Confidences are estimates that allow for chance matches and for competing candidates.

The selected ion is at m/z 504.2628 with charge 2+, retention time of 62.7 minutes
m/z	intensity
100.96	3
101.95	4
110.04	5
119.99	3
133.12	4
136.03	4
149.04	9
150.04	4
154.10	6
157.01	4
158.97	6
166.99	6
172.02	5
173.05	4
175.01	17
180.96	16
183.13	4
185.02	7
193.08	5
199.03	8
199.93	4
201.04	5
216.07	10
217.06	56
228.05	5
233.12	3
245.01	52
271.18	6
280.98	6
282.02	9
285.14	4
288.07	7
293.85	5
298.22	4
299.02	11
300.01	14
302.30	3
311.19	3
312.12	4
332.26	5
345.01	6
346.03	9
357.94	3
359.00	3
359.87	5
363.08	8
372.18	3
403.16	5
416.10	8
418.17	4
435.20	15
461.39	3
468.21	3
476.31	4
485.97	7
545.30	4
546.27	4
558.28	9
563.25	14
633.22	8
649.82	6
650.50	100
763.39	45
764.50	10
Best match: DEISQFLR
Probability: 0.99
Other possibilities: none found
Formula: C44H70N12O15 | Calculated monoisotopic mass: 1006.5084 Da | Mass error: +2.7 ppm | Share of listed intensity explained: 56% | Cleavages seen: 6 of 7 | Specificity: one end was not made by the enzyme | Residues the ladder does not order: D1-E2
Annotated peaks:
100.96	3	?
101.95	4	?
110.04	5	?
119.99	3	Imm-F
133.12	4	?
136.03	4	?
149.04	9	?
150.04	4	?
154.10	6	?
157.01	4	y1-H2O
158.97	6	?
166.99	6	?
172.02	5	?
173.05	4	?
175.01	17	y1
180.96	16	?
183.13	4	?
185.02	7	?
193.08	5	?
199.03	8	?
199.93	4	?
201.04	5	?
216.07	10	?
217.06	56	a2
228.05	5	?
233.12	3	?
245.01	52	b2
271.18	6	?
280.98	6	?
282.02	9	y4^2
285.14	4	?
288.07	7	y2
293.85	5	?
298.22	4	?
299.02	11	?
300.01	14	?
302.30	3	?
311.19	3	?
312.12	4	?
332.26	5	?
345.01	6	?
346.03	9	?
357.94	3	?
359.00	3	?
359.87	5	?
363.08	8	?
372.18	3	?
403.16	5	?
416.10	8	?
418.17	4	y3-NH3
435.20	15	y3
461.39	3	?
468.21	3	?
476.31	4	?
485.97	7	?
545.30	4	?
546.27	4	y4-NH3
558.28	9	?
563.25	14	y4
633.22	8	y5-NH3
649.82	6	?
650.50	100	y5
763.39	45	y6
764.50	10	y6 M+1

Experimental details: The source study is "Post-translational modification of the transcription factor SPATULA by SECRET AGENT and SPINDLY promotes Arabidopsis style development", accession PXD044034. Source species: Arabidopsis thaliana. Recorded for this sample: material: inflorescence. The proteins underwent trypsin digestion. Instrument: Orbitrap Fusion (fragmentation by HCD). Fragment m/z values are accurate only to about 0.5.